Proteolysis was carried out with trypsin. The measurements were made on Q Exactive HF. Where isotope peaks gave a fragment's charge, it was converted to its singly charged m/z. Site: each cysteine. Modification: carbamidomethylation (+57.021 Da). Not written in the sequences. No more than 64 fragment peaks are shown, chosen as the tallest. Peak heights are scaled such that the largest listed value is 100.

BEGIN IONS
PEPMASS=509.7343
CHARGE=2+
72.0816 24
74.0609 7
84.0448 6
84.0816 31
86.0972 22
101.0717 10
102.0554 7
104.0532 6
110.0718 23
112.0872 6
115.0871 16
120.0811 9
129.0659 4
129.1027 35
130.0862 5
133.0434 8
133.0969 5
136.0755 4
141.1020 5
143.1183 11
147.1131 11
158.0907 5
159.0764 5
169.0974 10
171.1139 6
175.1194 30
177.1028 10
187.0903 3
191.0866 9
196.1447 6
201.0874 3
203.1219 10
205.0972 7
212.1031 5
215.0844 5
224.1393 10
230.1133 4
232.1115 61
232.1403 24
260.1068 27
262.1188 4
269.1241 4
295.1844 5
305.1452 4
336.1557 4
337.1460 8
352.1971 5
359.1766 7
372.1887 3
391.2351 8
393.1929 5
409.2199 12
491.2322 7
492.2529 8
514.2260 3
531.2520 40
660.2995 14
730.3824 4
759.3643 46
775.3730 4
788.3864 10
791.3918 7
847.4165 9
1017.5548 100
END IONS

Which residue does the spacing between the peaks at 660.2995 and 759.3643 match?
Spacing 99.0648 -> valine (V), residue mass 99.0684.

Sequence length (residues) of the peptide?
It has 9 residues.

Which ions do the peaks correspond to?
y1 +R 175.1194 | y2 +G 232.1403 | y5 +PSD 531.2520 | y6 +E 660.2995 | y7 +V 759.3643 | b2 +CV 260.1068 | b3 +V 359.1766 | y1-NH3 158.0907 | y5-NH3 514.2260 | a1 133.0434 | a2 232.1115 | imm V 72.0816 | imm E-H2O 84.0448 | imm E 102.0554 | imm R-NH3 112.0872

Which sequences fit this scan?
1. CVVEPSDGR (prob. 99%)

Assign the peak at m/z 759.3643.
The peak at m/z 759.3643 comes from y7, that is, the last 7 residues (VEPSDGR), charge 1+.

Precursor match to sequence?
We calculate m/z 509.7347, so the error is -0.9 ppm.

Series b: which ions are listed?
b2 and b3.

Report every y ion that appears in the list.
y1, y2, y5, y6 and y7.